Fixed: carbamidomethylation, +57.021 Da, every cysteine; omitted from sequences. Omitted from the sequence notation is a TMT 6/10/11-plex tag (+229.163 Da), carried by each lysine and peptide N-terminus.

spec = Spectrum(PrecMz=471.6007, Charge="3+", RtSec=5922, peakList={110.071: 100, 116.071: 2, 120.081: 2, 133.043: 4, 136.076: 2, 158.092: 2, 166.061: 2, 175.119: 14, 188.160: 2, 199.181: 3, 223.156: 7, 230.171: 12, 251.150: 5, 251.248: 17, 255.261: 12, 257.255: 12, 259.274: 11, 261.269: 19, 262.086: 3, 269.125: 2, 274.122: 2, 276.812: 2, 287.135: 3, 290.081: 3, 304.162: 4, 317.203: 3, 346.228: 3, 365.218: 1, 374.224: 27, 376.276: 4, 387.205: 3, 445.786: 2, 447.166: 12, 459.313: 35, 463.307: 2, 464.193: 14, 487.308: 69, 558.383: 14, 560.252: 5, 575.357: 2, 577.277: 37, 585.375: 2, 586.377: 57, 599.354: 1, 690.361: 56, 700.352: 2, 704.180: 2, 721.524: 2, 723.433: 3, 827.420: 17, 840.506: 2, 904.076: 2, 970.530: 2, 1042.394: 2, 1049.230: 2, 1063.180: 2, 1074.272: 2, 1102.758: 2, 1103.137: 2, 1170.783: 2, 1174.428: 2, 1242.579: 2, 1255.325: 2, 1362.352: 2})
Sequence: SGLVHLICER
Estimated confidence: 99%
Monoisotopic mass: 1411.7809 Da; Error: -0.4 ppm; Share of listed intensity explained: 79%; Protein match: Protein transport protein SEC24 (MGAL_10B011576, A0A8B6CK18); Protein positions: 581-590; Taxon: Mytilus galloprovincialis; Precursor neutral mass: 1411.780 Da; Order not shown by the fragments: none
Peak identities: {"immonium H": 110.071, "immonium C(cam)": 133.043, "y1-NH3": 158.092, "y1": 175.119, "internal HL-CO": 223.156, "whole tag": 230.171, "internal HL": 251.150, "internal CE-CO": 262.086, "internal IC": 274.122, "y2-NH3": 287.135, "internal CE": 290.081, "y2": 304.162, "b1": 317.203, "a2": 346.228, "b2": 374.224, "internal LIC": 387.205, "y3-NH3": 447.166, "a3": 459.313, "y3": 464.193, "b3": 487.308, "a4": 558.383, "y4-NH3": 560.252, "y4": 577.277, "b4": 586.377, "y5": 690.361, "b5": 723.433, "y6": 827.420}

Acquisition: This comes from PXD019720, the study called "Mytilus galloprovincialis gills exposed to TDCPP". The sample under study is from Mytilus galloprovincialis. Recorded for this sample: run type: fraction series; material: gills; mixed conditions: control, solvent control (acetone) and TDCPP 10 µg/L at 7 and 28 days; extract: high pH reversed-phase peptide fraction; fraction: fraction 6. Proteins were subjected to digestion with trypsin. Note that the instrument was LTQ Orbitrap Elite.